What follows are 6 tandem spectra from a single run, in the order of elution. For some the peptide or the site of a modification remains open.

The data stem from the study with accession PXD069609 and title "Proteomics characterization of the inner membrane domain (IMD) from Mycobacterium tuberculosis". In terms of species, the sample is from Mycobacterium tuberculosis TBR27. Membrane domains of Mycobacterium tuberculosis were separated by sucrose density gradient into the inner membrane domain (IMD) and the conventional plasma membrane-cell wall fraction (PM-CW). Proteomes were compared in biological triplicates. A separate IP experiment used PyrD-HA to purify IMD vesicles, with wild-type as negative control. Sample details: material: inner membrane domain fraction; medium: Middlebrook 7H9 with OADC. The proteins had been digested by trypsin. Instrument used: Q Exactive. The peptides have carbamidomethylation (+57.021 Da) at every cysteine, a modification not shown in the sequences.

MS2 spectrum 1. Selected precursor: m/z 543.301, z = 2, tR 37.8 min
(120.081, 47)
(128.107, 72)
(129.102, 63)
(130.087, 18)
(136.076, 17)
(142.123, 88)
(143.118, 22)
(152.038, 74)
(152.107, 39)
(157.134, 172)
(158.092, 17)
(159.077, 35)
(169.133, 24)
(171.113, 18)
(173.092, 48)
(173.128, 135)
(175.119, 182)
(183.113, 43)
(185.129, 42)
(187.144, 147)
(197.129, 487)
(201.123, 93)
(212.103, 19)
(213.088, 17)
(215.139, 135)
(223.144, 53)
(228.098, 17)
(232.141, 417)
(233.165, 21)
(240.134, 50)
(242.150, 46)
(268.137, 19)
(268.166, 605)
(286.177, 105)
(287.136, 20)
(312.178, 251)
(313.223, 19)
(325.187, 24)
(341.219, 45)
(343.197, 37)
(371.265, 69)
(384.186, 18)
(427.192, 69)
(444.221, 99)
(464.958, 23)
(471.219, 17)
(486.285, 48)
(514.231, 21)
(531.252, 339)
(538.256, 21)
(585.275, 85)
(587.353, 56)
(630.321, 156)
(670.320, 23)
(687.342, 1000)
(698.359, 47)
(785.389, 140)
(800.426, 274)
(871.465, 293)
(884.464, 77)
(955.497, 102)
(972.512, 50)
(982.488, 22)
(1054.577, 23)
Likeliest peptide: LTLGVASDGPR
Confidence: 90%
Fragment assignments: 158.092 -> y1-17, 175.119 -> y1, 187.144 -> a2, 197.129 -> b2-18, 215.139 -> b2, 341.219 -> LGVA internal, 427.192 -> y4-17, 444.221 -> y4, 514.231 -> y5-17, 531.252 -> y5, 871.465 -> y9, 972.512 -> y10

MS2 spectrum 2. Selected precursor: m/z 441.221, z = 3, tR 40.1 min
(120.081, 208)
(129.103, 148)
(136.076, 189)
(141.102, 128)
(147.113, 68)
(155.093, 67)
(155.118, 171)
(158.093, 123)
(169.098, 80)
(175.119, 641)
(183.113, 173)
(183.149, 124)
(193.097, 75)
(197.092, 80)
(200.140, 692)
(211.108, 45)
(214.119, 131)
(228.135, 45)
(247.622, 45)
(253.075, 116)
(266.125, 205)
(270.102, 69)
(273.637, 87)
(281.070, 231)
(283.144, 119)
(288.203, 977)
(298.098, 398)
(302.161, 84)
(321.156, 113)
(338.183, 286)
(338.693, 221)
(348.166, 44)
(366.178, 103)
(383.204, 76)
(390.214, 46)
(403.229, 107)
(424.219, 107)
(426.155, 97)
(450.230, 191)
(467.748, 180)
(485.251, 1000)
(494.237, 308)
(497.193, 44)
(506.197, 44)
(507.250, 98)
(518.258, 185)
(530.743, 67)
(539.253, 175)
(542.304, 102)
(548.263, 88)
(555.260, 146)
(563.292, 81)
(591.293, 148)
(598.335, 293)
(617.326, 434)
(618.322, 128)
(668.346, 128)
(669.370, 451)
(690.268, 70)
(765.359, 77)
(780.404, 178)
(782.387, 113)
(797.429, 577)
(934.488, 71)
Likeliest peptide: NICHQAIFYR
Confidence: 99%
Fragment assignments: 120.081 -> immonium F, 136.076 -> immonium Y, 158.093 -> y1-17, 175.119 -> y1, 200.140 -> a2, 211.108 -> b2-17, 228.135 -> b2, 266.125 -> HQ internal, 270.102 -> CH-28 internal, 298.098 -> CH internal, 321.156 -> y2-17, 338.183 -> y2, 424.219 -> IFY internal, 426.155 -> CHQ internal, 467.748 -> y7^2, 485.251 -> y3, 497.193 -> CHQA internal, 539.253 -> y8-17^2, 598.335 -> y4, 669.370 -> y5, 780.404 -> y6-17, 797.429 -> y6, 934.488 -> y7
Another precursor seems to contribute: LDHQPIVDDIR (3+, m/z 440.90): 288.203 -> y2, 366.178 -> b3, 403.229 -> y3, 494.237 -> b4, 518.258 -> y4, 591.293 -> b5, 617.326 -> y5

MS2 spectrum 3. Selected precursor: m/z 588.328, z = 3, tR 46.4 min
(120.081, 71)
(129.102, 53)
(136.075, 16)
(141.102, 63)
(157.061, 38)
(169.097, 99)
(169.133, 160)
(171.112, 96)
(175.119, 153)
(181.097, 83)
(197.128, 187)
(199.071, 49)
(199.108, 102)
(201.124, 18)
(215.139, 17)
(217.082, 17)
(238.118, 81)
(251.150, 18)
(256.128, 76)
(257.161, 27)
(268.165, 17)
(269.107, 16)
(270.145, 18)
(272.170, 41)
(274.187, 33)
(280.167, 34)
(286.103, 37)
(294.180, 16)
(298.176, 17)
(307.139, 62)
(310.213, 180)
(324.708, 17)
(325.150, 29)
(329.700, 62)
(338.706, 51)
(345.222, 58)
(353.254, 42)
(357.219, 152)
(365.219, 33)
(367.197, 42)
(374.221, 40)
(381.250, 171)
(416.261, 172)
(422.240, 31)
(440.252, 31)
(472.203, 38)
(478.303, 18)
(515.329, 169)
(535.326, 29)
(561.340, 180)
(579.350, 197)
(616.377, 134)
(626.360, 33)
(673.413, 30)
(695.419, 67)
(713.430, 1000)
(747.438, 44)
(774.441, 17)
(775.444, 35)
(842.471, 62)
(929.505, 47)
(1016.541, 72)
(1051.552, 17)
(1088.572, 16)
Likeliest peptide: PVLAPTPASSEPTVAAVR
Confidence: 90%
Fragment assignments: 141.102 -> AP-28 internal, 169.097 -> AP internal, 169.133 -> a2, 171.112 -> VA internal, 175.119 -> y1, 181.097 -> PT-18 internal, 197.128 -> b2, 199.071 -> SE-18 internal, 199.108 -> PT internal, 201.124 -> TV internal, 217.082 -> SE internal, 238.118 -> PAS-18 internal, 256.128 -> PAS internal, 257.161 -> y2-17, 270.145 -> APT internal, 274.187 -> y2, 280.167 -> PTV-18 internal, 298.176 -> PTV internal, 310.213 -> b3, 345.222 -> y3, 353.254 -> a4, 357.219 -> y7^2, 367.197 -> APTP internal, 381.250 -> b4, 416.261 -> y4, 440.252 -> PTVAA internal, 472.203 -> PASSE internal, 478.303 -> b5, 515.329 -> y5, 561.340 -> b6-18, 579.350 -> b6, 616.377 -> y6, 695.419 -> y7-18, 713.430 -> y7, 747.438 -> b8, 842.471 -> y8, 929.505 -> y9, 1016.541 -> y10

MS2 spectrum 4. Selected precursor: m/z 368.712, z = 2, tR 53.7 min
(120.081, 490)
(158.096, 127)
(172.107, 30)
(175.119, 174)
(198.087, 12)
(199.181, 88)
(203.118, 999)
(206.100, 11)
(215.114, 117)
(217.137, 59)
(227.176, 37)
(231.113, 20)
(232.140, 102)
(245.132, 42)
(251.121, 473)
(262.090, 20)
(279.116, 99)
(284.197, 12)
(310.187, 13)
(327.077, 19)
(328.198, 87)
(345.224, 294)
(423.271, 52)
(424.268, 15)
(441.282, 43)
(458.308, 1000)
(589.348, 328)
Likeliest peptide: none found

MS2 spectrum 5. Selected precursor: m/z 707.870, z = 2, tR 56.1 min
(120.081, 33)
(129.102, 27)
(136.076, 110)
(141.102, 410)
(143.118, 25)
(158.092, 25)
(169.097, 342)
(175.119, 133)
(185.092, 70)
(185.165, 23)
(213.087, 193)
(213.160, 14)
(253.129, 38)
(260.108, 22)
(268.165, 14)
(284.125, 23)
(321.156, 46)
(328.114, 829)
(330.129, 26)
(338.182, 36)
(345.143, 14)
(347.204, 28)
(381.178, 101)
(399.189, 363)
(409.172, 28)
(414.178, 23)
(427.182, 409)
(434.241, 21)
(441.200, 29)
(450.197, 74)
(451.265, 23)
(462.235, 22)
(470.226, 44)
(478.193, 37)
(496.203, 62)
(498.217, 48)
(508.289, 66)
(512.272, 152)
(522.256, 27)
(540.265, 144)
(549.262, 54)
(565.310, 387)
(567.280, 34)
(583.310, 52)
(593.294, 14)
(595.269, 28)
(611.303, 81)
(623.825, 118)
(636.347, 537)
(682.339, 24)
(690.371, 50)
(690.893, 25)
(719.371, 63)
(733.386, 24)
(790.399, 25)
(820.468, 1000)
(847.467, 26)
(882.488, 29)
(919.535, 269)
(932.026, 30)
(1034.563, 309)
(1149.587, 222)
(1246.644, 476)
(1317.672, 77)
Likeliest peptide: PAPDDVLAAGGLYR
Confidence: 90%
Fragment assignments: 136.076 -> immonium Y, 141.102 -> a2, 158.092 -> y1-17, 169.097 -> b2, 175.119 -> y1, 185.092 -> PD-28 internal, 185.165 -> VL-28 internal, 213.087 -> PD internal, 213.160 -> VL internal, 284.125 -> APD internal, 321.156 -> y2-17, 328.114 -> PDD internal, 330.129 -> DDV internal, 338.182 -> y2, 381.178 -> b4, 427.182 -> PDDV internal, 434.241 -> y3-17, 451.265 -> y3, 478.193 -> b5-18, 496.203 -> b5, 508.289 -> y4, 540.265 -> PDDVL internal, 565.310 -> y5, 567.280 -> a6, 595.269 -> b6, 611.303 -> PDDVLA internal, 623.825 -> y12^2, 636.347 -> y6, 820.468 -> y8, 919.535 -> y9, 1034.563 -> y10, 1149.587 -> y11, 1246.644 -> y12, 1317.672 -> y13

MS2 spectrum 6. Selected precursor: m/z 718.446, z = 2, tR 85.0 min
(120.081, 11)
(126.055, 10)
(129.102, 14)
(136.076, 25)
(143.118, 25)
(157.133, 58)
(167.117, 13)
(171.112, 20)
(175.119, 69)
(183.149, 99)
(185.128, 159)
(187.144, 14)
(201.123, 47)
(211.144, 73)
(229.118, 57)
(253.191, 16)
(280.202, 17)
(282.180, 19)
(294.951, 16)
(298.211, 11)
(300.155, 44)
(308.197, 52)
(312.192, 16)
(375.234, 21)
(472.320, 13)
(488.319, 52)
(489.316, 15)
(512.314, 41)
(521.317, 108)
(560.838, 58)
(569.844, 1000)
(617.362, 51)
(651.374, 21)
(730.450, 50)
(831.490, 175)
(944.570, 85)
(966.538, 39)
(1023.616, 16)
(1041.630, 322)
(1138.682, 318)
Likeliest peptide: LALPPLTLEILSR
Confidence: 90%
Fragment assignments: 157.133 -> a2, 167.117 -> b2-18, 175.119 -> y1, 183.149 -> LP-28 internal, 185.128 -> b2, 201.123 -> LS internal, 211.144 -> LP internal, 280.202 -> b3-18, 282.180 -> ALP internal, 298.211 -> b3, 308.197 -> LPP internal, 312.192 -> PLT internal, 375.234 -> y3, 488.319 -> y4, 489.316 -> y4 isotope, 512.314 -> y9-18^2, 521.317 -> y9^2, 560.838 -> y10-18^2, 569.844 -> y10^2, 617.362 -> y5, 651.374 -> PPLTLE internal, 730.450 -> y6, 831.490 -> y7, 944.570 -> y8, 1023.616 -> y9-18, 1041.630 -> y9, 1138.682 -> y10